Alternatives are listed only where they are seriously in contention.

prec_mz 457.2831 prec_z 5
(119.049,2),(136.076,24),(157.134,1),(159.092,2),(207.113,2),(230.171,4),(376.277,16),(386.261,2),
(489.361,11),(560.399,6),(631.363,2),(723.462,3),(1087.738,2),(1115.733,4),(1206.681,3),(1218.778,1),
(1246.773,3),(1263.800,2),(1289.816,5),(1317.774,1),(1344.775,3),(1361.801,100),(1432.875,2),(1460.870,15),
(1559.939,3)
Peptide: [TMT6plex]-RK[TMT6plex]TVTAMDVVYALK[TMT6plex] (almost certain, 99%)
Molecular formula: C95[13C]12H183N22[15N]3O26S; Monoisotopic mass: 2281.3800 Da; Precursor error: -0.4 ppm; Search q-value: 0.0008; Protein match: Histone H4 (H4C1, P62805); Position in protein: 79-92; Protein's organism: Homo sapiens; Order not fixed by the main ion series: R1-A6
Peak labels: 376.277 y(1); 489.361 y(2); 560.399 y(3); 723.462 y(4); 1115.733 b(6); 1246.773 b(7); 1361.801 b(8); 1460.870 b(9); 1559.939 b(10); 1344.775 b(8)-NH3; 1087.738 a(6); 1218.778 a(7); 1432.875 a(9); 136.076 imm Y; 230.171 cleaved tag

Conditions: Organism(s): Homo sapiens. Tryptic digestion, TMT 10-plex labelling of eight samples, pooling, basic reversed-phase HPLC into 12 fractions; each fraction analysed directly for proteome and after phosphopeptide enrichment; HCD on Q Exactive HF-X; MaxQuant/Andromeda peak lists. Sample conditions: strain: iPSC line with NKX2-1 GFP and SFTPC tdTomato reporters; material: iPSC-derived alveolar epithelial type 2 cells; genotype: doxycycline-inducible KRAS G12D in AAVS1; extract: whole proteome; tmt mix: doxycycline vs vehicle. The enzyme used for digestion was trypsin. MS used: Q Exactive HF-X. The software merged each recognised isotope cluster into one peak at charge 1.